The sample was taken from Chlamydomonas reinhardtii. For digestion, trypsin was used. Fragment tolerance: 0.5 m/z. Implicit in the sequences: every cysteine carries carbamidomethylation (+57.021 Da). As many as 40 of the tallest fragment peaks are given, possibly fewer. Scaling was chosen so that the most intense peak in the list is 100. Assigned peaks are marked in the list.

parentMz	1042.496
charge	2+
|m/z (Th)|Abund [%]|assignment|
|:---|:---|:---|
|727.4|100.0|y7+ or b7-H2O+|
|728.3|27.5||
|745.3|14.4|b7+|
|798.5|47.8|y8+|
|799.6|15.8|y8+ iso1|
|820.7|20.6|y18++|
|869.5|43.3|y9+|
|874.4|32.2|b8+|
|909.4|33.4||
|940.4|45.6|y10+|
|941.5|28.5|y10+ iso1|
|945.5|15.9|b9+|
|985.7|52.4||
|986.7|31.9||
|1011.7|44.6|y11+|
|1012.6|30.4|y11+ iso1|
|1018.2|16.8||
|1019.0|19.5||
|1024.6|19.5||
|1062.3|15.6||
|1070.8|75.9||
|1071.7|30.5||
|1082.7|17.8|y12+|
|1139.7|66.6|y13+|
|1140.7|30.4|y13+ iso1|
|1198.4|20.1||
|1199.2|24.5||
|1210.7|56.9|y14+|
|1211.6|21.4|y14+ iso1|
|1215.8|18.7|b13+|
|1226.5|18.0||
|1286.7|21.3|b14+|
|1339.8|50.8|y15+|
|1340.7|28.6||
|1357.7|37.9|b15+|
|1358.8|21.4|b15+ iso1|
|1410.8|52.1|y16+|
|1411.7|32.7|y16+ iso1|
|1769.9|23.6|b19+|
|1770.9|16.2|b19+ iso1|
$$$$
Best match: (ac)-SGEETKAEAGAAAAAPEADAPK
Probability: 98%
Modified residues: acetylation on the N-terminus
Chemical formula: C86H138N24O36
Protein match: tRNA (guanine(26)-N(2))-dimethyltransferase (CHLRE_10g422000v5, A0A2K3D992)
Order taken from the database: S1-E4, T5-K6, P16-D19, A20-K22